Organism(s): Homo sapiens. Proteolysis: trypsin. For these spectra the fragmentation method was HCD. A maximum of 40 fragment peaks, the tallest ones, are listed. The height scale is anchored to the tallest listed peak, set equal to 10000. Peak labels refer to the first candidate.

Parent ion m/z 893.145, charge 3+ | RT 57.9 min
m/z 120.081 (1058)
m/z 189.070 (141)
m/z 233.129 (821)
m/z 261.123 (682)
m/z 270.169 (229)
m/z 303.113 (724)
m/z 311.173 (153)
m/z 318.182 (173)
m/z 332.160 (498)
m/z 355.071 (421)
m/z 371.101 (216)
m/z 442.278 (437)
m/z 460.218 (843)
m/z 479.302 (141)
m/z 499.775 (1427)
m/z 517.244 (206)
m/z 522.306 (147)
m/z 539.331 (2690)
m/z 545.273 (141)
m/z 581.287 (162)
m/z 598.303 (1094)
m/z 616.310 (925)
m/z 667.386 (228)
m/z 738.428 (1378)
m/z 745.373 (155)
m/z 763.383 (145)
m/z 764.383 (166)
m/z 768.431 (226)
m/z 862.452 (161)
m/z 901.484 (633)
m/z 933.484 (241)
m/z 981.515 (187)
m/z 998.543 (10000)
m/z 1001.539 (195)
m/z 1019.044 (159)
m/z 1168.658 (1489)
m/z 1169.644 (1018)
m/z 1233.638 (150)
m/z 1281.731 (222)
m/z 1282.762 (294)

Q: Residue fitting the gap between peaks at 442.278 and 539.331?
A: Spacing 97.053 -> proline (P), residue mass 97.053.

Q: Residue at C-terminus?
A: Arginine, R.

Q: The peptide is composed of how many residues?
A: Length: 26 residues.

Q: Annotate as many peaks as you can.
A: 442.28 -> y4, 539.33 -> y5 +P, 270.17 -> y5^2, 667.39 -> y6 +Q, 738.43 -> y7 +A, 901.48 -> y8 +Y, 998.54 -> y9 +P, 499.78 -> y9^2, 1168.66 -> y11 +GI, 1281.73 -> y12 +L, 189.07 -> b2 +GM, 303.11 -> b3 +N, 517.24 -> b5 +LT, 616.31 -> b6 +V, 763.38 -> b7 +F, 522.31 -> y5-17, 981.52 -> y9-17, 598.30 -> b6-18, 745.37 -> b7-18, 233.13 -> internal PY-28, 261.12 -> internal PY, 318.18 -> internal FLG, 332.16 -> internal PYA, 460.22 -> internal PYAQ, 120.08 -> imm(F)

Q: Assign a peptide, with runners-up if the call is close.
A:
#1 GMNLTVFGGTVTAFLGIPYAQPPLGR [99%]

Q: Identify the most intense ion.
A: m/z 998.543 is y9: the last 9 residues (PYAQPPLGR), charge 1+.